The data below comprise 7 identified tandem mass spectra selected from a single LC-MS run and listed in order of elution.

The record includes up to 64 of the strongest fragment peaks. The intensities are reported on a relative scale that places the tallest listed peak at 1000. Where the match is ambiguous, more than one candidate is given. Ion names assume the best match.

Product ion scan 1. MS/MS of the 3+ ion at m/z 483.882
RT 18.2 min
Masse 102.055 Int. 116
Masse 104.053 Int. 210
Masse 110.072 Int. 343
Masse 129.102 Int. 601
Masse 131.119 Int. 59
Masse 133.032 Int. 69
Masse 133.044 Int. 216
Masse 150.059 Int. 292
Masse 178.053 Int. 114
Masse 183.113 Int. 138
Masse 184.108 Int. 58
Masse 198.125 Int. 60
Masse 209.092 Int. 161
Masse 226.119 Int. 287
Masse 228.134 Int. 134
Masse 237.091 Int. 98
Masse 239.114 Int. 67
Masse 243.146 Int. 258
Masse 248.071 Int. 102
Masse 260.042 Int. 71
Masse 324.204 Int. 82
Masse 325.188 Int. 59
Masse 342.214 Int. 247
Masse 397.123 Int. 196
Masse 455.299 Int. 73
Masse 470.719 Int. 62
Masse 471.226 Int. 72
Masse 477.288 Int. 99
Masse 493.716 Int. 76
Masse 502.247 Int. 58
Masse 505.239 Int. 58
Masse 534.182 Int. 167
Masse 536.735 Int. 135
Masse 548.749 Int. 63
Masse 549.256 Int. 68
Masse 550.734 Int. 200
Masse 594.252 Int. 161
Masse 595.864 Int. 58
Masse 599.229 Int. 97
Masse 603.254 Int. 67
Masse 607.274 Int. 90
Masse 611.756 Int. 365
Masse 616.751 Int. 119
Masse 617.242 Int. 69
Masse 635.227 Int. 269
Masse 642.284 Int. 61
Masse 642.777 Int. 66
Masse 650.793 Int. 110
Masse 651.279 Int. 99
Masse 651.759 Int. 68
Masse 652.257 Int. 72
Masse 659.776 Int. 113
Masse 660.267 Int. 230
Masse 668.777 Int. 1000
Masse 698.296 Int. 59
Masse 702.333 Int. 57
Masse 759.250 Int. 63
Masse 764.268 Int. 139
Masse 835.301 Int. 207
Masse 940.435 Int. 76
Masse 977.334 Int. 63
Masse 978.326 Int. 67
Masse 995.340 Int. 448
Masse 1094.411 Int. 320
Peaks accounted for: 668.777 = y11++ | 995.340 = y8 | 611.756 = y10++ | 110.072 = imm H | 1094.411 = y9 | 150.059 = y1 | 635.227 = y5 | 243.146 = int(NK) | 342.214 = int(NKV) | 660.267 = y11-NH3++ | 133.044 = imm C(cam) | 104.053 = imm M | 835.301 = y7 | 397.123 = y3 | 534.182 = y4 | 764.268 = y6 | 228.134 = b2 | 102.055 = imm E | 659.776 = y11-H2O++ | 650.793 = b11++ | 248.071 = int(C[+57.0215]S) | 237.091 = y2 | 607.274 = b10++ | 455.299 = b4 | 239.114 = int(TH) | 977.334 = y8-H2O | 642.284 = b11-NH3++ | 502.247 = int(NKVC[+57.0215])
First choice: LNKVC[+57.0215]AETHC[+57.0215]SM
How sure: 99%
Next best: nothing close
Formula: C57H96N18O20S3; Share of listed intensity explained: 61%; Cleavages seen: 11 of 11; Stretches of unproven order: none

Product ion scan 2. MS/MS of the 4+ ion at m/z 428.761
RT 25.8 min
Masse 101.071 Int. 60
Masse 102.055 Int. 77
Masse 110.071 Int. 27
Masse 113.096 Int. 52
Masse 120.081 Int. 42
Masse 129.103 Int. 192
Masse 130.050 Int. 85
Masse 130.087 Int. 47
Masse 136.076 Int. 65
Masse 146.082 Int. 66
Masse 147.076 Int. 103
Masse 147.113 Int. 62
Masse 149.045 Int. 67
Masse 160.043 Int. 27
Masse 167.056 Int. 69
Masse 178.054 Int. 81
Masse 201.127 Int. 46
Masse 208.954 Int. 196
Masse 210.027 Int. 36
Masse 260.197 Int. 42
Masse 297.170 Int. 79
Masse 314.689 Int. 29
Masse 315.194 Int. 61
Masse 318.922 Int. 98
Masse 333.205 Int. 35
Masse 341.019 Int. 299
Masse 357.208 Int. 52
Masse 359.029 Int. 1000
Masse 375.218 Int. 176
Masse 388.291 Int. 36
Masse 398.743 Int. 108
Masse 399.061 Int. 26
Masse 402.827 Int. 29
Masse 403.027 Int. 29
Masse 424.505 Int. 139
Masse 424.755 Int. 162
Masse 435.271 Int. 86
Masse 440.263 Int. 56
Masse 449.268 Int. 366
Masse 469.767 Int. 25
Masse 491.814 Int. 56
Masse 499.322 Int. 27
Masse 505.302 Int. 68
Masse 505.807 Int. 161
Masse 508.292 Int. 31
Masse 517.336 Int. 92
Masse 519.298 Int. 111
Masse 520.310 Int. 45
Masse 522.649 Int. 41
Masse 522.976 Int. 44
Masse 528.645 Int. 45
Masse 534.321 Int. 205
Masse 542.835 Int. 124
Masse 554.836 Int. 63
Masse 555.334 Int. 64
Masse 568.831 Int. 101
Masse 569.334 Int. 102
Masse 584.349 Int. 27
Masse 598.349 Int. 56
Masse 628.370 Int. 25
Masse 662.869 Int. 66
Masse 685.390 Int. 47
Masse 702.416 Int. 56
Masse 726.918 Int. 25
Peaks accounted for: 449.268 = b7++ | 534.321 = b9++ | 129.103 = y1-H2O | 424.755 = parent-NH3++++ isotope | 505.807 = b8++ | 424.505 = parent-NH3++++ | 398.743 = b6++ | 517.336 = y4 | 102.055 = imm E | 662.869 = b11++ | 147.113 = y1 | 101.071 = imm Q | 440.263 = b7-H2O++ | 702.416 = y6 | 598.349 = b10++ | 685.390 = y6-NH3 | 130.087 = y1-NH3 | 260.197 = y2 | 522.649 = b13+++ | 388.291 = y3 | 314.689 = y5-NH3++ | 499.322 = y4-H2O | 628.370 = y5-NH3 | 726.918 = b12++
First choice: LRRQLETLGQEKLK
How sure: 99%
Next best: nothing close
Formula: C74H134N24O22; Share of listed intensity explained: 36%; Cleavages seen: 8 of 13; Stretches of unproven order: L1-E6

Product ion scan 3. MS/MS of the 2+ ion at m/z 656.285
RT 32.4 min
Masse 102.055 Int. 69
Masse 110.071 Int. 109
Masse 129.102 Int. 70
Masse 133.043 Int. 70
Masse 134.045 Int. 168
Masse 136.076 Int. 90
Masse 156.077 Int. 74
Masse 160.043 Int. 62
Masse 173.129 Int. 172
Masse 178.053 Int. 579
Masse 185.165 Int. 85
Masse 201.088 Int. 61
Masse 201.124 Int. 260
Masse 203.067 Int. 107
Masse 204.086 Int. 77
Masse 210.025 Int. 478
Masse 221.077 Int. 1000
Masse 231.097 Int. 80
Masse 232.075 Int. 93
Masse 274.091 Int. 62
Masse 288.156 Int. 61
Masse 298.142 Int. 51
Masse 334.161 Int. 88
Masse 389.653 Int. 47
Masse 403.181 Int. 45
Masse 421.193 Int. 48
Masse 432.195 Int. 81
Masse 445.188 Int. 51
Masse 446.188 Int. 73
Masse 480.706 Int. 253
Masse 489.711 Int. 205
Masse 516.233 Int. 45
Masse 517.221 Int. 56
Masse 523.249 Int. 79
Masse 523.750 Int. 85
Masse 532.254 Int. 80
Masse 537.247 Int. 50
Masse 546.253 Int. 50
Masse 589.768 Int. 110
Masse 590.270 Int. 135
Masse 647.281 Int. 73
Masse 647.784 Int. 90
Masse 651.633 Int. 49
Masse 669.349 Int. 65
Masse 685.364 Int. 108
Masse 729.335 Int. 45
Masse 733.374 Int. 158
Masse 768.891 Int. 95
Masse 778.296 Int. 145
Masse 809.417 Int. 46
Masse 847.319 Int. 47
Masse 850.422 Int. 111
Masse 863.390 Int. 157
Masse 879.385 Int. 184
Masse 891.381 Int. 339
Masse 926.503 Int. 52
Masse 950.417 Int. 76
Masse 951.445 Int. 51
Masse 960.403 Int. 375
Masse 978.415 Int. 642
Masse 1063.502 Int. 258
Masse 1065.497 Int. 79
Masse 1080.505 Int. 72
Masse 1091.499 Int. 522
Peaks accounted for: 221.077 = y2 | 978.415 = b8 | 1091.499 = b9 | 960.403 = b8-H2O | 891.381 = b7 | 201.124 = int(LS) | 1063.502 = a9 | 480.706 = b8-H2O++ | 489.711 = b8++ | 173.129 = int(LS-CO) | 134.045 = y1 | 863.390 = a7 | 778.296 = b6 | 590.270 = b10++ isotope | 589.768 = b10++ | 203.067 = y2-H2O | 232.075 = b2 | 647.784 = parent-H2O++ isotope | 334.161 = y3 | 950.417 = a8 | 647.281 = parent-H2O++ | 1080.505 = y9 | 133.043 = imm C(cam) | 102.055 = imm E | 288.156 = int(SLS) | 517.221 = b4 | 546.253 = b9++ | 537.247 = b9-H2O++ | 421.193 = y4 | 389.653 = b6++ | 403.181 = y4-H2O
First choice: AC[+57.0215]ERTC[+57.0215]LSLSD
How sure: 90%
Next best: nothing close
Formula: C50H86N16O21S2; Share of listed intensity explained: 63%; Cleavages seen: 7 of 10; Stretches of unproven order: A1-C2, E3-R4, T5-C6

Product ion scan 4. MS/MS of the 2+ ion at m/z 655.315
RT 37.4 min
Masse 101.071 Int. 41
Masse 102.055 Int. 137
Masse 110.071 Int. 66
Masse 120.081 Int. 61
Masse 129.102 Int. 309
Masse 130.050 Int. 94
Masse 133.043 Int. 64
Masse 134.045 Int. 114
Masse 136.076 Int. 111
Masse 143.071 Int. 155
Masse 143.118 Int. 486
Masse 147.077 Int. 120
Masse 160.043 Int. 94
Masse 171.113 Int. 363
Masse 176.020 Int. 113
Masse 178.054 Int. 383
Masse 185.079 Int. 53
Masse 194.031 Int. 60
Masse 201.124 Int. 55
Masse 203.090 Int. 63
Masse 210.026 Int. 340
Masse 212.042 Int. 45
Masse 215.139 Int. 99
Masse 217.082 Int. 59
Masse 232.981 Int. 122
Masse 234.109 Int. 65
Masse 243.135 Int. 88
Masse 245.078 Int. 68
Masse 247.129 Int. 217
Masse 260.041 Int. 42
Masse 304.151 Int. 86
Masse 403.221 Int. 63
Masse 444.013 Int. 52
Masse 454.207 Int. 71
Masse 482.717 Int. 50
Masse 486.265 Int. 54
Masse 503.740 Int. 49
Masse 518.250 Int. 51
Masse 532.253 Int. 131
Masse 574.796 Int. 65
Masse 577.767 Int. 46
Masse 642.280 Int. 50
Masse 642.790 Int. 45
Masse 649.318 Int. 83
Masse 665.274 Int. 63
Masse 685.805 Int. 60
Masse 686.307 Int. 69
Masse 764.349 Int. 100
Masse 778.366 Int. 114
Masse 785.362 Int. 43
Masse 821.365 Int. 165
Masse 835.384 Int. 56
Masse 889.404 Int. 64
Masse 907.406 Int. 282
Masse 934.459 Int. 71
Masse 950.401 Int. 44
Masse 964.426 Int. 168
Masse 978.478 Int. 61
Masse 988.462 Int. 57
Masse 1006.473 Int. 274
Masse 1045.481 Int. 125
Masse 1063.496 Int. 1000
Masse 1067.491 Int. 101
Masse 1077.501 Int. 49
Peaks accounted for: 1063.496 = b9 | 143.118 = int(GI-CO) | 171.113 = int(GI) | 907.406 = b7 | 1006.473 = b8 | 247.129 = y2 | 102.055 = imm E | 1045.481 = b9-H2O | 134.045 = y1 | 778.366 = b6 | 136.076 = imm Y | 1067.491 = y9 | 215.139 = a2 | 243.135 = b2 | 304.151 = y3 | 649.318 = b5 | 454.207 = b7++ | 889.404 = b7-H2O | 403.221 = y4 | 978.478 = a8 | 988.462 = b8-H2O | 503.740 = b8++
First choice: LEKDYEEVGID
How sure: 99%
Next best: nothing close
Formula: C57H88N12O23; Share of listed intensity explained: 51%; Cleavages seen: 7 of 10; Stretches of unproven order: L1-E2, K3-Y5

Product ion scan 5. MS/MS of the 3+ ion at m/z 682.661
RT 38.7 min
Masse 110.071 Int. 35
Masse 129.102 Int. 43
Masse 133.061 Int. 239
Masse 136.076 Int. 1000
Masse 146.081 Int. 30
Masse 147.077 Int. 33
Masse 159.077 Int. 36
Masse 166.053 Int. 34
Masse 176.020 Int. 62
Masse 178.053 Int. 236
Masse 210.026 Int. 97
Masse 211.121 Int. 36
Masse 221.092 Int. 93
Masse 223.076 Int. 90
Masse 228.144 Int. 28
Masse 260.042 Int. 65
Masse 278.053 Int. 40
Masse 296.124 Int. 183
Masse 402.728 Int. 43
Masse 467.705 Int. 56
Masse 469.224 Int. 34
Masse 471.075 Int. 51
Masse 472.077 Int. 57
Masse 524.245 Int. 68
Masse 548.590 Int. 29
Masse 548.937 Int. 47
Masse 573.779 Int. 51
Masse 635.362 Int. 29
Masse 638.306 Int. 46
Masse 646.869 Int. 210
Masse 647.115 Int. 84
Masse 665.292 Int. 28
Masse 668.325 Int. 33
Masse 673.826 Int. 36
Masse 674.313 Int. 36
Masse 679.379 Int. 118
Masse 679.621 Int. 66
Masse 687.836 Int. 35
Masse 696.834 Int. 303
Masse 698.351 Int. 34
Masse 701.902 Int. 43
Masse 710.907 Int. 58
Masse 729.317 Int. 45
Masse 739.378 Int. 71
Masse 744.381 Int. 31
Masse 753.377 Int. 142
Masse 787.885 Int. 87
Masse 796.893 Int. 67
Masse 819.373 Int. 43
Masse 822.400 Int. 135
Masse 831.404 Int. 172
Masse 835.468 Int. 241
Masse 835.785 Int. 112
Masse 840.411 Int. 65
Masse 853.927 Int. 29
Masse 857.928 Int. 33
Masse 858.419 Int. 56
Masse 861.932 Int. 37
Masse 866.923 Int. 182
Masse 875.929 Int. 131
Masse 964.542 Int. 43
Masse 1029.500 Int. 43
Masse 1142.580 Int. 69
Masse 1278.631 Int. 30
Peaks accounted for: 136.076 = imm Y | 696.834 = b14++ | 133.061 = y2 | 296.124 = y3 | 866.923 = b18-H2O++ | 831.404 = b17-H2O++ | 753.377 = b15++ | 875.929 = b18++ | 221.092 = int(GY) | 787.885 = b16-H2O++ | 796.893 = b16++ | 840.411 = b17++ | 159.077 = int(SA) | 687.836 = b14-H2O++ | 110.071 = imm H | 469.224 = b4 | 668.325 = b13++
First choice: MSIHTKTTSGYAGGLSSAYGG
How sure: 90%
Next best: nothing close
Formula: C87H136N24O31S; Share of listed intensity explained: 49%; Cleavages seen: 8 of 20; Stretches of unproven order: M1-H4, T5-G13

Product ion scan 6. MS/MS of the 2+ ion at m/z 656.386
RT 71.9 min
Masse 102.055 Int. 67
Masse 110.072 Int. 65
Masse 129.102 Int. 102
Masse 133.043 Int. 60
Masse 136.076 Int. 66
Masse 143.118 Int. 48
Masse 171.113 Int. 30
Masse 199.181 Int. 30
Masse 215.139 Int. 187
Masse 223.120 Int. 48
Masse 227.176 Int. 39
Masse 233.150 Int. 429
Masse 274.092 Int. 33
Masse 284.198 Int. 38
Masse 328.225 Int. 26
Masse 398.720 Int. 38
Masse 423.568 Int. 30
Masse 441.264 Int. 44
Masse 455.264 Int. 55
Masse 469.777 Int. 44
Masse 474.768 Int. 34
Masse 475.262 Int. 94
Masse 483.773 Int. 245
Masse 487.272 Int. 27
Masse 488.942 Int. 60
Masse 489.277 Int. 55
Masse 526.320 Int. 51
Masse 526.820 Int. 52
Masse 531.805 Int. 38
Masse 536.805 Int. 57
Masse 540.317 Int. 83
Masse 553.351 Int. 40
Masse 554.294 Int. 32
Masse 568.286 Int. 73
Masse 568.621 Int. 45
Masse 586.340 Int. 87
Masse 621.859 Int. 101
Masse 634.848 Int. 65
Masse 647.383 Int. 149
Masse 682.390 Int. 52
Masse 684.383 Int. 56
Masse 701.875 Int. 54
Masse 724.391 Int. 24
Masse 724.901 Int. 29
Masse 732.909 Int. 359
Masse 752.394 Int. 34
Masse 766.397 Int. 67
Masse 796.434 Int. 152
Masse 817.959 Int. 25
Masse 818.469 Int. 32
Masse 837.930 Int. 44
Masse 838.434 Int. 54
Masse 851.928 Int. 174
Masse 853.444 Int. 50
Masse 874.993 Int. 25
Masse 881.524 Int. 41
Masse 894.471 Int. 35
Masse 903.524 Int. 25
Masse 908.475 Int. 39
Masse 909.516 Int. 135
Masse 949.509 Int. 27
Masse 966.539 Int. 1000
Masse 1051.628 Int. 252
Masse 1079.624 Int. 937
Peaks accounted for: 966.539 = b9 | 1079.624 = b10 | 233.150 = y2 | 1051.628 = a10 | 483.773 = b9++ | 215.139 = y2-H2O | 796.434 = b7 | 647.383 = parent-H2O++ | 909.516 = b8 | 475.262 = b9-NH3++ | 540.317 = b10++ | 102.055 = y1-H2O | 455.264 = b8++ | 682.390 = b6 | 143.118 = int(LG-CO) | 881.524 = a8 | 553.351 = b5 | 227.176 = int(IL) | 531.805 = b10-NH3++ | 284.198 = int(LGI) | 398.720 = b7++ | 474.768 = b9-H2O++ | 199.181 = int(IL-CO) | 171.113 = int(LG) | 949.509 = b9-NH3 | 328.225 = y3-H2O
First choice: SPRIVENLGILT
How sure: 99%
Next best: nothing close
Formula: C58H102N16O18; Share of listed intensity explained: 65%; Cleavages seen: 6 of 11; Stretches of unproven order: S1-V5, L11-T12

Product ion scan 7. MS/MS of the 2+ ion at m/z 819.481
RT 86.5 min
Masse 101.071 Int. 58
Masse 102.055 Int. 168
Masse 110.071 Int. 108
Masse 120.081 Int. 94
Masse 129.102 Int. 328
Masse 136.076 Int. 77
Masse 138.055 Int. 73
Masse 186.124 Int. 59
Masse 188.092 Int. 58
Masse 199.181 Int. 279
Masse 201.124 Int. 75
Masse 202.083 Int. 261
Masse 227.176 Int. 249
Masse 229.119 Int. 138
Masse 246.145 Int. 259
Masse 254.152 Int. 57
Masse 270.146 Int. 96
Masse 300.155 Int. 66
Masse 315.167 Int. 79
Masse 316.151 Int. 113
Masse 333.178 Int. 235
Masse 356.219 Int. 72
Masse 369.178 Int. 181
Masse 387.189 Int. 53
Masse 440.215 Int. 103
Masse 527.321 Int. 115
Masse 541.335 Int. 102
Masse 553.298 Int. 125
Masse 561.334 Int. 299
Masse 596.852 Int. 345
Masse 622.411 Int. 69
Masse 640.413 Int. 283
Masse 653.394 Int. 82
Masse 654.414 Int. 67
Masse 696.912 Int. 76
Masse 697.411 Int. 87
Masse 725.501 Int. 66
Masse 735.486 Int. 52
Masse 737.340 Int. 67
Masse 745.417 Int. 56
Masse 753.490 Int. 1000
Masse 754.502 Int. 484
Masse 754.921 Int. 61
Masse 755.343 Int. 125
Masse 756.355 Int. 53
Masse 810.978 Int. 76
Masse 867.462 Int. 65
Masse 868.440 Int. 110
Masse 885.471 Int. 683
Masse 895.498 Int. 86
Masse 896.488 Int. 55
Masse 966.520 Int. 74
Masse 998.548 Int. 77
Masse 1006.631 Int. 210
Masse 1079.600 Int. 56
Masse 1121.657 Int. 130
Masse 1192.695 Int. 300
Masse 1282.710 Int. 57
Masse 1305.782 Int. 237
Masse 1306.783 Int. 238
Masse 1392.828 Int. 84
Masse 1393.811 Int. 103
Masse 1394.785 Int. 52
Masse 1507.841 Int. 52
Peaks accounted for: 753.490 = b7 | 885.471 = y9 | 596.852 = b12++ | 1192.695 = b12 | 561.334 = b11++ | 199.181 = a2 | 202.083 = int(SN) | 246.145 = y2 | 227.176 = b2 | 1306.783 = b13 isotope | 1305.782 = b13 | 333.178 = y3 | 1006.631 = b10 | 369.178 = int(PGVD) | 102.055 = imm E | 229.119 = y2-NH3 | 1121.657 = b11 | 553.298 = int(PGVDAL) | 316.151 = y3-NH3 | 868.440 = y9-NH3 | 440.215 = int(PGVDA) | 541.335 = b5 | 697.411 = b14++ isotope | 653.394 = b13++ | 315.167 = y3-H2O | 998.548 = y10 | 696.912 = b14++ | 201.124 = int(LS) | 356.219 = b3 | 300.155 = int(LEG) | 867.462 = y9-H2O | 186.124 = int(GK) | 254.152 = int(PGV) | 745.417 = b15-NH3++ | 387.189 = int(DALS) | 1507.841 = y15-NH3
First choice: LLEGKVLPGVDALSNI
How sure: 99%
Next best: nothing close
Formula: C74H128N18O23; Share of listed intensity explained: 69%; Cleavages seen: 10 of 15; Stretches of unproven order: G4-K5, P8-V10, N15-I16

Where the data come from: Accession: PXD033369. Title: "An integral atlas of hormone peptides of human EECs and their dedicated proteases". The biological source of the sample is Homo sapiens. Lysates: urea lysis, methanol/chloroform peptide extraction; supernatants acidified. Reduction/alkylation, Oasis HLB SPE. Nano-LC C18 (Poroshell 50 cm), 95 min gradient, Orbitrap Exploris 480 DDA, stepped HCD. Sample details: genotype: wild type. Keep in mind that nobody digested this sample with a protease before measuring it. Source instrument: Orbitrap Exploris 480.